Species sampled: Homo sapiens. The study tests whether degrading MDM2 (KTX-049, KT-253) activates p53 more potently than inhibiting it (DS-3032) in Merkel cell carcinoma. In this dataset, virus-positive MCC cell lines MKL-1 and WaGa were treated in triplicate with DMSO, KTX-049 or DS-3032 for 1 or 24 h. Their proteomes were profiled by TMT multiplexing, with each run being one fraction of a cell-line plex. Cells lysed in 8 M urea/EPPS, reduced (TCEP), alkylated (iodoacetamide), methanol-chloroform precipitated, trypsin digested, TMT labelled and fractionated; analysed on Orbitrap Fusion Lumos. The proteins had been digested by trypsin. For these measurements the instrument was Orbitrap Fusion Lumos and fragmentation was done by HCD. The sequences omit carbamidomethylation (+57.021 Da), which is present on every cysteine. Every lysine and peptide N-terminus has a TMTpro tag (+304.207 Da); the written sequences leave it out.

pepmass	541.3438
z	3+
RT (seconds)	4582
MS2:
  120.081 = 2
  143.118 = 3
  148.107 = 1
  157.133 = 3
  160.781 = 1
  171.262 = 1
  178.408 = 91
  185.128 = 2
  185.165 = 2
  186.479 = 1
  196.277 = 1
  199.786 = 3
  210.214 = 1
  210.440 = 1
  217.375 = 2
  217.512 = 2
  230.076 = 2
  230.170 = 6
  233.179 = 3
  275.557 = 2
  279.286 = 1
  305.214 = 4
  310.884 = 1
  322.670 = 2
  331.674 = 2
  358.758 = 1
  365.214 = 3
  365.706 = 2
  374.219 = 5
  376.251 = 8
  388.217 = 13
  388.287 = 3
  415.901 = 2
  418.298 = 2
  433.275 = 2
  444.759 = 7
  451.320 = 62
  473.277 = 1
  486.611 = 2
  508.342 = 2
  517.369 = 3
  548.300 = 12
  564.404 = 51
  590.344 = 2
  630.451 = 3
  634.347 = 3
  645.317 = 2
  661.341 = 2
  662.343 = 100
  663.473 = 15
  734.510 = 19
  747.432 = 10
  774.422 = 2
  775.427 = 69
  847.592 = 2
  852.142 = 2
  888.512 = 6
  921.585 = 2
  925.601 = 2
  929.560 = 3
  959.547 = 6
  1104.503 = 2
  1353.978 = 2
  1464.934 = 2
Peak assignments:
157.133 → internal LA-CO
185.128 → internal LA
230.076 → internal DN
305.214 → whole tag
376.251 → b_1
433.275 → b_2
451.320 → y_1
548.300 → b_3
564.404 → y_2
634.347 → a_4
645.317 → b_4-NH3
662.343 → b_4
663.473 → y_3
734.510 → y_4
747.432 → a_5
775.427 → b_5
847.592 → y_5
888.512 → b_6
959.547 → b_7
Best hit: AGDNILAVLK, probability 0.99
Modified residues: only the fixed ones | Chemical formula: C61[13C]14H130N14[15N]4O20 | Calculated monoisotopic mass: 1621.0060 Da | Share of listed intensity explained: 66% | Bond coverage: 9 of 9 | Source protein: Endoplasmic reticulum metallopeptidase 1 (ERMP1, Q7Z2K6) | Residues the ladder does not order: none